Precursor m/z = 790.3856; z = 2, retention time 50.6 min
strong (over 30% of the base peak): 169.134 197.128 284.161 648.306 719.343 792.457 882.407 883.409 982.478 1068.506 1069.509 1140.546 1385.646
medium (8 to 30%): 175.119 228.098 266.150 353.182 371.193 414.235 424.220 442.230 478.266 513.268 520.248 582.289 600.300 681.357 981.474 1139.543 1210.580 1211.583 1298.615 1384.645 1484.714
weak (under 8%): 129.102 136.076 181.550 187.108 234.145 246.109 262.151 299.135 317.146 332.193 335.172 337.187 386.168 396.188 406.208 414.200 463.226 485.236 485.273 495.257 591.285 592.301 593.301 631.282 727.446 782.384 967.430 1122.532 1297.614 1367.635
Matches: no peptide assigned
Neutral mass: 1578.757 Da

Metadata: The study's record names Escherichia coli and Homo sapiens. Experimental condition: strain: A549; material: cells; treatment: no fixation; dose: 1 mM labeling reagent; time: 30 min labeling; medium: Ham's F-12K with 10% FBS. Peptides were generated by digestion with trypsin. Run on Orbitrap Eclipse, fragmented with HCD.